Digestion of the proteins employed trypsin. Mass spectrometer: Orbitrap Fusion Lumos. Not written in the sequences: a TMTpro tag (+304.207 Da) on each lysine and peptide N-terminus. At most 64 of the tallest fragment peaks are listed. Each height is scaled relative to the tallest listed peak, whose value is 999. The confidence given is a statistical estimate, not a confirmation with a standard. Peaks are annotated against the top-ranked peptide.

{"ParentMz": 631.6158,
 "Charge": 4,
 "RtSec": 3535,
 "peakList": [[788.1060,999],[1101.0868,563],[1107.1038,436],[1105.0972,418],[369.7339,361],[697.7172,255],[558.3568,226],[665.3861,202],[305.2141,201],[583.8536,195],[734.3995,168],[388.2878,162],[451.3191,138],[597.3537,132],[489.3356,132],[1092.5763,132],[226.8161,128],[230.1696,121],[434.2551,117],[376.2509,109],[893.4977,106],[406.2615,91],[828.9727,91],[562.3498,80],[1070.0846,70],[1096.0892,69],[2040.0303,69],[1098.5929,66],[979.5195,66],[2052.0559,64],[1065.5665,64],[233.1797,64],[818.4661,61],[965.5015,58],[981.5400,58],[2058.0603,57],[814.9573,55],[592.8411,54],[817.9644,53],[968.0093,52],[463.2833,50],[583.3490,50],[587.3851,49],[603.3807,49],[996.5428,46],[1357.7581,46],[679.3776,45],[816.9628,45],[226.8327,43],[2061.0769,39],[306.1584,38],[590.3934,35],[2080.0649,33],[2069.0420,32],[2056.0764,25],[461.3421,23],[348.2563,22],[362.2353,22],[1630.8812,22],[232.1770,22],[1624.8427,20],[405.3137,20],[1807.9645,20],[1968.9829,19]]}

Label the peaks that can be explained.
451.3191 y1 +K, 369.7339 y3++ +MR, 434.2551 y4++ +E, 996.5428 y5 +E, 679.3776 y8++ +YVV, 597.3537 y9+++ +K, 406.2615 b1 +T, 463.2833 b2 +G, 562.3498 b3 +V, 734.3995 b5 +GD, 583.8536 b6++ +K, 665.3861 b7++ +Y, 828.9727 b10++ +VVE, 893.4977 b11++ +E, 590.3934 y2-NH3, 979.5195 y5-NH3, 305.2141 tag ion

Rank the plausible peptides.
TGVGDKYVVEEMRK [99%]

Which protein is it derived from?
Phosphoglucosamine mutase (glmM, Q6MLS4), residues 315 to 328.

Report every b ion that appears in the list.
b1, b2, b3, b5, b6, b7, b10 and b11.

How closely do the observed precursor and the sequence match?
Computed m/z 631.6160, giving -0.3 ppm error.

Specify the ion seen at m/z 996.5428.
m/z 996.5428, ion y5, the last 5 residues (EEMRK), charge 1+.